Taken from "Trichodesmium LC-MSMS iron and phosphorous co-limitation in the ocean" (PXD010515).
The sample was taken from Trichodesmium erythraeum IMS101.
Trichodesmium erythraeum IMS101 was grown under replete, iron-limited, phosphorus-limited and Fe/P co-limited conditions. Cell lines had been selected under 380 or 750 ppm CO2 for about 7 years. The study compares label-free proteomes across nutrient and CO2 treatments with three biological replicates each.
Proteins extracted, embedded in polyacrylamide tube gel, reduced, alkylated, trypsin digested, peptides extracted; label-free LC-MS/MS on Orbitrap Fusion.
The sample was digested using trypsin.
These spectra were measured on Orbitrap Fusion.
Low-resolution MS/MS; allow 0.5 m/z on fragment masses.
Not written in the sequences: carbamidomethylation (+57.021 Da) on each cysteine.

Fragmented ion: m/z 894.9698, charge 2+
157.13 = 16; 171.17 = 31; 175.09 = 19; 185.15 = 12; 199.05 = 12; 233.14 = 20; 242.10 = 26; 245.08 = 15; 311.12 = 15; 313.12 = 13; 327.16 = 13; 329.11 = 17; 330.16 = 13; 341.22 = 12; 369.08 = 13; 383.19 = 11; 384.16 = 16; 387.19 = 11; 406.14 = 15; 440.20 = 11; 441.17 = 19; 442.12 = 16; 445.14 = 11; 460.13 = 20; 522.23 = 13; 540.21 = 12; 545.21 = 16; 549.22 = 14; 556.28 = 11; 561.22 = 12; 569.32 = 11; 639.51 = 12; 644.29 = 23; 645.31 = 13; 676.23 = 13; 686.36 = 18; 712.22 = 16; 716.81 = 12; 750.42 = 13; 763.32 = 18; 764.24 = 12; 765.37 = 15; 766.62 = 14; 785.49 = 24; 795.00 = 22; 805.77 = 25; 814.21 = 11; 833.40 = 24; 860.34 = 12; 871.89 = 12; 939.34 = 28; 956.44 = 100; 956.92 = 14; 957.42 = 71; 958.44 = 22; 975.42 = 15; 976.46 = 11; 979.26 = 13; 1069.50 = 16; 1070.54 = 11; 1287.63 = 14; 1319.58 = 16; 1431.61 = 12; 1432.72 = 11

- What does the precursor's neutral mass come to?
  1787.925 Da, calculated as (m/z − 1.00728) × 2.

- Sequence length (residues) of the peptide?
  A total of 16 residues.

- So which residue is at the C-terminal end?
  Arginine, written R.

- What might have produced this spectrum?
  FIPSGSMLPTLQINDR
Match probability: 0.99
Other possibilities: none

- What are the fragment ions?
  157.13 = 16 [y1-H2O+]; 171.17 = 31 [unassigned]; 175.09 = 19 [y1+]; 185.15 = 12 [unassigned]; 199.05 = 12 [unassigned]; 233.14 = 20 [a2+]; 242.10 = 26 [unassigned]; 245.08 = 15 [unassigned]; 311.12 = 15 [unassigned]; 313.12 = 13 [unassigned]; 327.16 = 13 [unassigned]; 329.11 = 17 [unassigned]; 330.16 = 13 [unassigned]; 341.22 = 12 [unassigned]; 369.08 = 13 [unassigned]; 383.19 = 11 [unassigned]; 384.16 = 16 [unassigned]; 387.19 = 11 [y3-NH3+]; 406.14 = 15 [unassigned]; 440.20 = 11 [unassigned]; 441.17 = 19 [unassigned]; 442.12 = 16 [unassigned]; 445.14 = 11 [b4+]; 460.13 = 20 [unassigned]; 522.23 = 13 [unassigned]; 540.21 = 12 [unassigned]; 545.21 = 16 [unassigned]; 549.22 = 14 [unassigned]; 556.28 = 11 [unassigned]; 561.22 = 12 [a6+]; 569.32 = 11 [unassigned]; 639.51 = 12 [unassigned]; 644.29 = 23 [y11++]; 645.31 = 13 [unassigned]; 676.23 = 13 [unassigned]; 686.36 = 18 [unassigned]; 712.22 = 16 [unassigned]; 716.81 = 12 [unassigned]; 750.42 = 13 [unassigned]; 763.32 = 18 [unassigned]; 764.24 = 12 [unassigned]; 765.37 = 15 [unassigned]; 766.62 = 14 [unassigned]; 785.49 = 24 [unassigned]; 795.00 = 22 [unassigned]; 805.77 = 25 [unassigned]; 814.21 = 11 [unassigned]; 833.40 = 24 [b8+]; 860.34 = 12 [unassigned]; 871.89 = 12 [unassigned]; 939.34 = 28 [unassigned]; 956.44 = 100 [y8+]; 956.92 = 14 [unassigned]; 957.42 = 71 [unassigned]; 958.44 = 22 [unassigned]; 975.42 = 15 [unassigned]; 976.46 = 11 [unassigned]; 979.26 = 13 [unassigned]; 1069.50 = 16 [y9+]; 1070.54 = 11 [y9+ M+1]; 1287.63 = 14 [y11+]; 1319.58 = 16 [unassigned]; 1431.61 = 12 [y13+]; 1432.72 = 11 [y13+ M+1]

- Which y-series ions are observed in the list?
  y1, y8, y9, y11 and y13.

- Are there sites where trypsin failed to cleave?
  No, none.